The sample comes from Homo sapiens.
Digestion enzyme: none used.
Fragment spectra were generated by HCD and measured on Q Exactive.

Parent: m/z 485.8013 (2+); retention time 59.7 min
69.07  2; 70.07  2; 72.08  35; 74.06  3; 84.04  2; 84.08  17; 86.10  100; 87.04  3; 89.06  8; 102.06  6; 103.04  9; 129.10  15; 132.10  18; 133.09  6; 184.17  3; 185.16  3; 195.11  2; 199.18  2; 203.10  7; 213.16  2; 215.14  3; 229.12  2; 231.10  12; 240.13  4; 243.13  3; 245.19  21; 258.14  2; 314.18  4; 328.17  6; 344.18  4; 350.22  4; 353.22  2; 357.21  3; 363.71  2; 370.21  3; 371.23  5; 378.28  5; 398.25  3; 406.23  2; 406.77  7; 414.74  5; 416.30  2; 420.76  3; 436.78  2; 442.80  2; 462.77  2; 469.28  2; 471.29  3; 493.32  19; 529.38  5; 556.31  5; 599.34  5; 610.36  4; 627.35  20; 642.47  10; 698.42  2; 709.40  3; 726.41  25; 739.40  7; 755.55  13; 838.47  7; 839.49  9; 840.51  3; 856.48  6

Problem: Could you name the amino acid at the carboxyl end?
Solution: L/I (leucine or isoleucine).

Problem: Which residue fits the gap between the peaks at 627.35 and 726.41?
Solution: The gap is 99.06, which matches valine (V), residue mass 99.07.

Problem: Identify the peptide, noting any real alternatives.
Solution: KEVAQAVLL
Assignment confidence: very strong
Runners-up: n/a

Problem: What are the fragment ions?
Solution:
* 72.08 = imm. V
* 84.04 = imm. E-H2O
* 84.08 = imm. K-NH3
* 86.10 = imm. L/I
* 102.06 = imm. E
* 132.10 = y1
* 185.16 = internal-VL-CO
* 213.16 = internal-VL
* 229.12 = internal-EV
* 240.13 = b2-H2O
* 245.19 = y2
* 258.14 = b2
* 314.18 = b6 2+
* 357.21 = b3
* 363.71 = b7 2+
* 370.21 = internal-VAQA
* 556.31 = b5
* 627.35 = b6
* 698.42 = a7
* 726.41 = b7
* 839.49 = b8

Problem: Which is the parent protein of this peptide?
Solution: Serine palmitoyltransferase 1 (SPTLC1, O15269), residues 465 to 473.

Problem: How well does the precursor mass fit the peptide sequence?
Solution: m/z calculated: 485.8002. Resulting error: +2.2 ppm.

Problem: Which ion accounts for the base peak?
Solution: m/z 86.10 is labelled imm. L/I, which refers to the immonium ion of leucine or isoleucine.

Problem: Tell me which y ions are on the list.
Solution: y1 and y2.